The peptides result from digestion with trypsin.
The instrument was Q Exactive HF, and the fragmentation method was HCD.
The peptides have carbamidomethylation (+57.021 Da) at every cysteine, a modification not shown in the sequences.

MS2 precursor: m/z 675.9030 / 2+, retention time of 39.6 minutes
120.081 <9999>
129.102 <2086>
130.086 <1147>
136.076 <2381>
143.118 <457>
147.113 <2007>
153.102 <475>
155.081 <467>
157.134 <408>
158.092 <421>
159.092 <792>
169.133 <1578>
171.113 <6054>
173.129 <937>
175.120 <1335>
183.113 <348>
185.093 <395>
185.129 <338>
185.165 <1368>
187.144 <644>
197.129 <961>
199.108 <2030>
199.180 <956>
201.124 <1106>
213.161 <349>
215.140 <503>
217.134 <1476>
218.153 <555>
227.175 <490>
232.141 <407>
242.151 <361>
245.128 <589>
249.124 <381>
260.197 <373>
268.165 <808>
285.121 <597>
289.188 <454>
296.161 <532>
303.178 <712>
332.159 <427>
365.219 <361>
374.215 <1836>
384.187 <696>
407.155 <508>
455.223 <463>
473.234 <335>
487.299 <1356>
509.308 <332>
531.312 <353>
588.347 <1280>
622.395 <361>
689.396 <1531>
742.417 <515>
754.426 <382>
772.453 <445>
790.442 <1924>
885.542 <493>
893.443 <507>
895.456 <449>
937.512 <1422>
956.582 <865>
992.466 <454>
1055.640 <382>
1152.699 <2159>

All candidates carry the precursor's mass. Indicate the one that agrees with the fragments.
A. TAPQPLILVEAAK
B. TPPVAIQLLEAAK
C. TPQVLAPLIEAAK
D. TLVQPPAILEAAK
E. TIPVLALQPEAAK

Select B (TPPVAIQLLEAAK). Match counts for b and y ions: 3 for A, 11 for B, 6 for C, 5 for D and 4 for E.

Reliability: 99%
Interpreted peaks:
y1-H2O 129.102
y1-NH3 130.086
y1 147.113
a2 171.113
b2 199.108
y2-NH3 201.124
y2 218.153
a3 268.165
y3 289.188
b3 296.161
int. PPVA 365.219
int. PVAIQ 509.308
y5 531.312
int. PVAIQL 622.395
b7-H2O 689.396
y7 772.453
y8 885.542
y9 956.582
y10 1055.640
y11 1152.699